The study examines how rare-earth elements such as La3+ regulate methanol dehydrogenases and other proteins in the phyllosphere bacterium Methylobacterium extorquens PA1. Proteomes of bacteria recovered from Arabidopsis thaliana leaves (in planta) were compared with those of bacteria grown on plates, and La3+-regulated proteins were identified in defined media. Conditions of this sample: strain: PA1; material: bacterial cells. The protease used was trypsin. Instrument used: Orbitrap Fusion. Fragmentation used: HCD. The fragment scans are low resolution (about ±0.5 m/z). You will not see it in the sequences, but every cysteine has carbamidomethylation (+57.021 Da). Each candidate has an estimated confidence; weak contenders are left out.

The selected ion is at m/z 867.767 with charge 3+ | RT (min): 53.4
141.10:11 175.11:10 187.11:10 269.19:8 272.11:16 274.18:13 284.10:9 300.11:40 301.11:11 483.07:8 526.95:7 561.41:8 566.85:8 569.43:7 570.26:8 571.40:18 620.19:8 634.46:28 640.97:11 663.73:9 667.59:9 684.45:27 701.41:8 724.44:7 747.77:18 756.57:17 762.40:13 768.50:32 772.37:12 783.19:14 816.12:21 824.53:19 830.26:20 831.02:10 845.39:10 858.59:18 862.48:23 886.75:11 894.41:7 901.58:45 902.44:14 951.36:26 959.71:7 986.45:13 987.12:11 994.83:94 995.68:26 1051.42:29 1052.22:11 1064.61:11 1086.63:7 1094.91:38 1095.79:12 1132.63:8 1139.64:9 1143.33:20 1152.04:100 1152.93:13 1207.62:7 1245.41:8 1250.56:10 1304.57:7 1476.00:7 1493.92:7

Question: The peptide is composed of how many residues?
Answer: Residue count: 23.

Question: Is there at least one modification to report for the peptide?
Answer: No modification to report.

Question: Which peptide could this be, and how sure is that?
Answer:
  IWNSLSVNGHSDQVQHDLPAEVR: very high

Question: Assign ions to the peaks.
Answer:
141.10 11 unknown
175.11 10 y1+
187.11 10 unknown
269.19 8 unknown
272.11 16 a2+
274.18 13 y2+
284.10 9 unknown
300.11 40 b2+
301.11 11 unknown
483.07 8 unknown
526.95 7 unknown
561.41 8 unknown
566.85 8 unknown
569.43 7 unknown
570.26 8 unknown
571.40 18 y5+
620.19 8 unknown
634.46 28 unknown
640.97 11 unknown
663.73 9 y18+++
667.59 9 unknown
684.45 27 y6+
701.41 8 b6+
724.44 7 unknown
747.77 18 y13++
756.57 17 unknown
762.40 13 unknown
768.50 32 y21+++
772.37 12 a7+
783.19 14 unknown
816.12 21 y14++
824.53 19 unknown
830.26 20 y22+++
831.02 10 unknown
845.39 10 unknown
858.59 18 unknown
862.48 23 unknown
886.75 11 unknown
894.41 7 unknown
901.58 45 y16++
902.44 14 unknown
951.36 26 y17++
959.71 7 b17++
986.45 13 unknown
987.12 11 unknown
994.83 94 y18++
995.68 26 unknown
1051.42 29 y19++
1052.22 11 unknown
1064.61 11 y9+
1086.63 7 unknown
1094.91 38 y20++
1095.79 12 unknown
1132.63 8 unknown
1139.64 9 unknown
1143.33 20 unknown
1152.04 100 y21++
1152.93 13 unknown
1207.62 7 unknown
1245.41 8 unknown
1250.56 10 unknown
1304.57 7 unknown
1476.00 7 unknown
1493.92 7 y13+